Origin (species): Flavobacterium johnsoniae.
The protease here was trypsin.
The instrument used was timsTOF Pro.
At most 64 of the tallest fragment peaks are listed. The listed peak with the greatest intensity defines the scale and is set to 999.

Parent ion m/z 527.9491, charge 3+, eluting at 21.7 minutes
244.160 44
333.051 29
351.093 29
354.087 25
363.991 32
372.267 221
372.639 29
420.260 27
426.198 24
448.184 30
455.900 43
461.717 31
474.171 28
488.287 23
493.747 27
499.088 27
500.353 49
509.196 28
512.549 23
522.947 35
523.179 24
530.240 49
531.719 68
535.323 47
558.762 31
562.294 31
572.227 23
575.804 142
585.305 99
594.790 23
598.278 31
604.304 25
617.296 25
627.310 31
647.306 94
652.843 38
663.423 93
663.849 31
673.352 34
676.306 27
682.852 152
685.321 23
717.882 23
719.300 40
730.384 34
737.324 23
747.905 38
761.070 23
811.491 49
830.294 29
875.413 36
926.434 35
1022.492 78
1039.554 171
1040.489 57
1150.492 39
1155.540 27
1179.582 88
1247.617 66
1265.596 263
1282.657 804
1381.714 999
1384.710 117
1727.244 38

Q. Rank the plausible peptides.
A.
1) SLVNEDNFYKKPK	secure, 99%

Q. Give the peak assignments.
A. 1381.714 = y11 | 1282.657 = y10 | 1265.596 = y10-NH3 | 372.267 = y3 | 1039.554 = y8 | 682.852 = y11-NH3^2 | 575.804 = y9-H2O^2 | 663.423 = y5 | 500.353 = y4 | 747.905 = y12^2 | 420.260 = internal-YKK

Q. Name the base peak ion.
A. Assignment for m/z 1381.714: y11, i.e. the last 11 residues (VNEDNFYKKPK), charge 1+.

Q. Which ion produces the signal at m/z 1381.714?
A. Assignment for m/z 1381.714: y11, i.e. the last 11 residues (VNEDNFYKKPK), charge 1+.